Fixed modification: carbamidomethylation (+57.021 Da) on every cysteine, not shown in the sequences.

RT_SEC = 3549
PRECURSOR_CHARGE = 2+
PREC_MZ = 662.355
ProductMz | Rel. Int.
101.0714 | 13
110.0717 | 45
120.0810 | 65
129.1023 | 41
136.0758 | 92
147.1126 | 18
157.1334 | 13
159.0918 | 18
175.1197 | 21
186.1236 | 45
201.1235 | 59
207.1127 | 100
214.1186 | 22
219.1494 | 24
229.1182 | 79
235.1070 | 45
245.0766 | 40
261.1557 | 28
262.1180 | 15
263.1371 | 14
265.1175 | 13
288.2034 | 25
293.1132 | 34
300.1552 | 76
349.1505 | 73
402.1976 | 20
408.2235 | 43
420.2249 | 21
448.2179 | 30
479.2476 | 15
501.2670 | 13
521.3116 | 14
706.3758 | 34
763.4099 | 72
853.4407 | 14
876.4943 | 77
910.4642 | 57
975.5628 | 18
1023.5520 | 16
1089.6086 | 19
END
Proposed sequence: SFNVLGNALFNK [0.99]
Modified residues: none
Explained intensity: 50%
Cleavages seen: 8 of 11
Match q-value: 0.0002
From protein: 28S ribosomal protein S27, mitochondrial (PSYICH_LOCUS6437, A0A9P0CN46)
Residues: 253-264
Peak assignments:
  207.1127 a2
  876.4943 y8
  349.1505 b3
  763.4099 y7
  120.0810 F immonium
  186.1236 int(NV-CO)
  235.1070 b2
  408.2235 y3
  129.1023 y1-H2O
  448.2179 b4
  261.1557 y2
  214.1186 int(NV)
  420.2249 a4
  1089.6086 y10
  975.5628 y9
  147.1126 y1
  262.1180 int(FN)
  521.3116 y4

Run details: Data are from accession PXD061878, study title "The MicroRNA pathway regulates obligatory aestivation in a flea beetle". Source organism: Psylliodes chrysocephalus. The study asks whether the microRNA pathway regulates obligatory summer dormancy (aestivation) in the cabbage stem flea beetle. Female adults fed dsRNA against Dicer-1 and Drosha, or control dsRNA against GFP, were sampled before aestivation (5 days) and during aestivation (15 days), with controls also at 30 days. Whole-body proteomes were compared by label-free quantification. Experimental condition: material: whole body, adult females (pool of 4). For digestion, trypsin was used. Data were collected with HCD fragmentation on Q Exactive.